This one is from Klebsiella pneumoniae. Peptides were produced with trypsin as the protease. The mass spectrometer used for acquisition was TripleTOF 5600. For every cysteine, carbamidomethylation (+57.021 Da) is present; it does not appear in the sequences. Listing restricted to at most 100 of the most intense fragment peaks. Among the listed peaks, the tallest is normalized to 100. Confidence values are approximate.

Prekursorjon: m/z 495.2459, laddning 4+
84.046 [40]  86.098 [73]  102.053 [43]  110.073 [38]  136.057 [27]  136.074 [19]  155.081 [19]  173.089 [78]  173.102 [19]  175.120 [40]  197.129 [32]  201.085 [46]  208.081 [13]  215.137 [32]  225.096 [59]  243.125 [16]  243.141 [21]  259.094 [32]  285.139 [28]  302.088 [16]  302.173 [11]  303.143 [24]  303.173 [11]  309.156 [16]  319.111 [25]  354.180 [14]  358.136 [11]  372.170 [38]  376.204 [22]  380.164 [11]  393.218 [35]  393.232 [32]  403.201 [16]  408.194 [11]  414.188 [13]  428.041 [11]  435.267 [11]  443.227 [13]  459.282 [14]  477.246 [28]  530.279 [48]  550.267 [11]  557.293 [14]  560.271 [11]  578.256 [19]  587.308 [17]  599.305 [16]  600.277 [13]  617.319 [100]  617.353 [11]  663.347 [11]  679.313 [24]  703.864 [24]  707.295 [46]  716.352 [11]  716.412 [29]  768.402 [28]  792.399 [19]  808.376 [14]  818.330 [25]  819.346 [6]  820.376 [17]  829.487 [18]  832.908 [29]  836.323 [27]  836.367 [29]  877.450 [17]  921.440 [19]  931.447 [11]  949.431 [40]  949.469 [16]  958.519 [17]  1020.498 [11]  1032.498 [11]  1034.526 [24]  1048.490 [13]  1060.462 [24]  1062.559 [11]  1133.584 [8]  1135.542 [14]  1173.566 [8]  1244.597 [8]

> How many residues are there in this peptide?
16 residues.

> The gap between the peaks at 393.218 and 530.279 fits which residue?
The gap is 137.061, which matches histidine (H), residue mass 137.059.

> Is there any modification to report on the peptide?
No modifications to list.

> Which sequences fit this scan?
AELEEYREELVSHFAR, 99%

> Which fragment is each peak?
84.046 imm E-H2O, 86.098 imm L/I, 110.073 imm H, 136.074 imm Y, 173.089 a2, 175.120 y1, 201.085 b2, 309.156 y5(2+), 372.170 SHF internal, 376.204 y3-NH3, 393.218 y3, 530.279 y4, 578.256 EEYR internal, 599.305 y5-H2O, 617.319 y5, 703.864 y11(2+), 832.908 y13(2+), 958.519 y8, 1244.597 b10-H2O

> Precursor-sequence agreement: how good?
Referenced to the computed m/z of 495.2471, the error is -2.4 ppm.

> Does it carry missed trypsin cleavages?
Yes: after R7 (1 in all).

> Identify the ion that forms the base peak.
Ion y5 is the peak at m/z 617.319: the last 5 residues (SHFAR), charge 1+.